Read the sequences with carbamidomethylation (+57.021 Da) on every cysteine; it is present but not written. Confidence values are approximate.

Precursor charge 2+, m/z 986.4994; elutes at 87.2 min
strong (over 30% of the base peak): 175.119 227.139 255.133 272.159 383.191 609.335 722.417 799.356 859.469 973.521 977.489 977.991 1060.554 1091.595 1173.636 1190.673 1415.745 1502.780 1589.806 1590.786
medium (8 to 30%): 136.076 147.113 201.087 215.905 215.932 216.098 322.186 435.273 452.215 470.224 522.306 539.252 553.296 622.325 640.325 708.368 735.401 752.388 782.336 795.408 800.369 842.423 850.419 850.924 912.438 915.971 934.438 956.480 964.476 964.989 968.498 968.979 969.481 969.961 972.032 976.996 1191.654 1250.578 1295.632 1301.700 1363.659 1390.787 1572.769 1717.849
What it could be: {"(+26.02)-DLQSSNQLSNHISSLFR": 0.85}
Monoisotopic mass: 1970.9810 Da; Error: +1.6 ppm; Explained intensity: 70%; Cleavages seen: 16 of 16
Marked peaks:
- 175.119: y(1)
- 216.098: internal QS
- 227.139: a(2)
- 255.133: b(2)
- 322.186: y(2)
- 383.191: b(3)
- 435.273: y(3)
- 452.215: b(4)-H2O
- 470.224: b(4)
- 522.306: y(4)
- 539.252: b(5)-H2O
- 609.335: y(5)
- 708.368: y(12)^2+
- 722.417: y(6)
- 782.336: b(7)-NH3
- 795.408: y(14)^2+
- 799.356: b(7)
- 850.419: y(15)-H2O^2+
- 850.924: y(15)-NH3^2+
- 859.469: y(7)
- 912.438: b(8)
- 915.971: y(16)^2+
- 956.480: y(8)-NH3
- 973.521: y(8)
- 977.489: parent-H2O^2+
- 977.991: parent-NH3^2+
- 1060.554: y(9)
- 1173.636: y(10)
- 1250.578: b(11)
- 1301.700: y(11)
- 1363.659: b(12)
- 1415.745: y(12)
- 1502.780: y(13)
- 1572.769: y(14)-NH3
- 1589.806: y(14)
- 1717.849: y(15)

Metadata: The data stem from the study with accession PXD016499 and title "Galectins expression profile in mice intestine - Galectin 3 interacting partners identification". Species sampled: Mus musculus. Recorded for this sample: strain: C57BL/6; material: jejunum enterocytes. The proteins underwent trypsin digestion. Frag. method: HCD.